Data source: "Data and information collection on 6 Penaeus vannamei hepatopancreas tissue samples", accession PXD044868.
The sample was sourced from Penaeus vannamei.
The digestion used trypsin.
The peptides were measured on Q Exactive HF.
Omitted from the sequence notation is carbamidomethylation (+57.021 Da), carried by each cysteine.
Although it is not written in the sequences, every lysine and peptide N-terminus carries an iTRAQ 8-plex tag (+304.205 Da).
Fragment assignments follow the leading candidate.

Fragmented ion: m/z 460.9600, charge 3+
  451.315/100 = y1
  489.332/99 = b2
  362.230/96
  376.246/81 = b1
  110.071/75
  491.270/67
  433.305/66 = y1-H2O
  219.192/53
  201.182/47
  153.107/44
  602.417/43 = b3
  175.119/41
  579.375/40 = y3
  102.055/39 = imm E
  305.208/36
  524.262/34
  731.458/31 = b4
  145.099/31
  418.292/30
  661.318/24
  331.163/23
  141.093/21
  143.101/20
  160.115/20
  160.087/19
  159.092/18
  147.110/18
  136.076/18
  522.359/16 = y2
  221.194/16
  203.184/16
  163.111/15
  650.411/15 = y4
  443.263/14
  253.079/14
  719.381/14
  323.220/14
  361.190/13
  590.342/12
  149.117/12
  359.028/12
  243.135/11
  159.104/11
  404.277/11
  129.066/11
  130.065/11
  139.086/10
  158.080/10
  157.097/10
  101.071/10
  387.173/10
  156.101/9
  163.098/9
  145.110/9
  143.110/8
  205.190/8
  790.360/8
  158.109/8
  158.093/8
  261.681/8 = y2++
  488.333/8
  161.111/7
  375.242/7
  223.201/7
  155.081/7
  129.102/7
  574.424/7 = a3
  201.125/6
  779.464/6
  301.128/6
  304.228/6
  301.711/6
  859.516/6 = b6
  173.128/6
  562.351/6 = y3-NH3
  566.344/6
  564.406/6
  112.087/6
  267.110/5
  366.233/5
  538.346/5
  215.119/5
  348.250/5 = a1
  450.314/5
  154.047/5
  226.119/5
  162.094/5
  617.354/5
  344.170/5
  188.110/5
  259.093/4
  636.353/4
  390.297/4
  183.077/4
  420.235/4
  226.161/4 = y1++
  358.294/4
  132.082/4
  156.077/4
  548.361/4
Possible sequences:
1. ALLEAGAK (very high, 99%)
Mods: only the fixed ones; Molecular formula: C48[13C]14H109N15[15N]2O17; Theoretical neutral mass: 1379.8598 Da; Mass error: -1.2 ppm; Share of listed intensity explained: 31%; Cleavages seen: 7 of 7; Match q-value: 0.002; Peptide ends: one end was not made by the enzyme; Order not fixed by the main ion series: none